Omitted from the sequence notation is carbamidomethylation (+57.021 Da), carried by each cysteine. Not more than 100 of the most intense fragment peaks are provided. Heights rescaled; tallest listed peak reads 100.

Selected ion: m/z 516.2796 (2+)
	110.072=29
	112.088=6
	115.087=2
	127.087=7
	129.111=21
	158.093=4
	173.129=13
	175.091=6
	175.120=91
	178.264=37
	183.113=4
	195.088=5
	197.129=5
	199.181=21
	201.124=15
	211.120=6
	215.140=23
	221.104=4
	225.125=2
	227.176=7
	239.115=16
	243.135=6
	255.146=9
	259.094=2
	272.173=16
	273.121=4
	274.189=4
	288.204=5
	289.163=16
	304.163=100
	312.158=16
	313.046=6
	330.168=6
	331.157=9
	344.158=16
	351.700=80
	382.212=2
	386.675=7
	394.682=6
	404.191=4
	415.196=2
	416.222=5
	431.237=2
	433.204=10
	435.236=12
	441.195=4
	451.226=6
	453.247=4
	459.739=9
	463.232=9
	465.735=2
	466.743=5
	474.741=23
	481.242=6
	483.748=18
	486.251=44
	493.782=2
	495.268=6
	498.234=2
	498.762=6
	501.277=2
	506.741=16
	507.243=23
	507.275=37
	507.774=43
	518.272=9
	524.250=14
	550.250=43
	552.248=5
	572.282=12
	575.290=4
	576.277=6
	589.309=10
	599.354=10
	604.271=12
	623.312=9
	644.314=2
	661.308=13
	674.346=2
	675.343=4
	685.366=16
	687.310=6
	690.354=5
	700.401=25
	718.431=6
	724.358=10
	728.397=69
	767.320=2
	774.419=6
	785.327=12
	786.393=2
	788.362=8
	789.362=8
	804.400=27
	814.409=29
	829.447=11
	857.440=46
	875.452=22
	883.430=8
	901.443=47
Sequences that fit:
1. LSELREER	confident
Modifications: none; Elemental formula: C42H74N14O16; Calculated mass: 1030.5407 Da; Error: +3.8 ppm; Bonds covered: 7 of 7; Species: Rhizobium etli
Fragment ions:
175.120  y1
304.163  y2
433.204  y3
589.309  y4
351.700  y5 2+
416.222  y6 2+
459.739  y7 2+
201.124  b2
330.168  b3
599.354  b5
728.397  b6
857.440  b7
158.093  y1-NH3
415.196  y3-H2O
572.282  y4-NH3
685.366  y5-NH3
814.409  y6-NH3
901.443  y7-NH3
451.226  y7-NH3 2+
183.113  b2-H2O
312.158  b3-H2O
173.129  a2
700.401  a6
829.447  a7
507.275  precursor-H2O 2+
259.094  internal-EE
112.088  imm(R-NH3)
507.774  precursor-H2O 2+ isotope
Likely also present: ELTHPM(ox)MR, charge 2, m/z 515.75; its peaks: b2 243.135, b4 481.242, y4 550.250, y5 687.310, y6 788.362

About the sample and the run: Sample species: Rhizobium etli CFN 42. Cells lysed in urea/CHAPS, reduced, alkylated with IAA, ethanol-precipitated, lysines chemically acetylated, trypsin-digested, SDC removed; nano-LC-MS/MS on Orbitrap, MaxQuant label-free identification. Sample conditions: strain: CFN42; material: bacteroids from root nodules; setting: symbiosis with Phaseolus vulgaris; time: 18 days post-inoculation. Digested with trypsin. Instrument used: LTQ. Fragmentation used: HCD.